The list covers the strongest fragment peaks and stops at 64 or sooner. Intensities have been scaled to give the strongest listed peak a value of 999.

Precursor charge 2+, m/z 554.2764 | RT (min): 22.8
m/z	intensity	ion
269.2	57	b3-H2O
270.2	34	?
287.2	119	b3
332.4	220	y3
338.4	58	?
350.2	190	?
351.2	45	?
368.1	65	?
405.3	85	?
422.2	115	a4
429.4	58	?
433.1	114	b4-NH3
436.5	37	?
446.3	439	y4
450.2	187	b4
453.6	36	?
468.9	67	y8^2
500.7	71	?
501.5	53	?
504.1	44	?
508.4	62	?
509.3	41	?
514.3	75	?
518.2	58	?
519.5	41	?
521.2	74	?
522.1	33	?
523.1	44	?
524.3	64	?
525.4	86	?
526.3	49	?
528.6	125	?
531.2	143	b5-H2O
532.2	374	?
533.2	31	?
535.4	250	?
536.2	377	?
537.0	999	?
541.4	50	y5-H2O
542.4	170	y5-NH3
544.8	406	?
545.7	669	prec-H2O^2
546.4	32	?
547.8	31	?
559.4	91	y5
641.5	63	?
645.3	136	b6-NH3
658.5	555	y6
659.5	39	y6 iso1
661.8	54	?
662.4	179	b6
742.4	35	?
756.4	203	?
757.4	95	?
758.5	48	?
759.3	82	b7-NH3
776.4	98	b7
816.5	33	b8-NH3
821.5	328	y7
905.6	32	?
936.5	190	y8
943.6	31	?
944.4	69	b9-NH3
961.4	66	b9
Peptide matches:
* GNDYVLNGQK, 99%
Chemical formula: C47H74N14O17
Calculated mass: 1106.5356 Da
Mass error: +2.4 ppm
Intensity explained: 48%
Bonds covered: 7 of 9
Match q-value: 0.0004
Source protein: Medium-chain specific acyl-CoA dehydrogenase, mitochondrial (A0A8W8KTG8)
Protein positions: 176-185
Protein's organism: Magallana gigas
Stretches of unproven order: G1-N2, G8-Q9

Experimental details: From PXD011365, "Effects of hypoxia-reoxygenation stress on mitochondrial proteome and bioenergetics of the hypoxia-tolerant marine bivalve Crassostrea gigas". Source organism: Magallana gigas. Recorded for this sample: material: gill mitochondria. Digest: trypsin. Fragmentation = CID. Expect fragment mass errors of up to 0.5 m/z.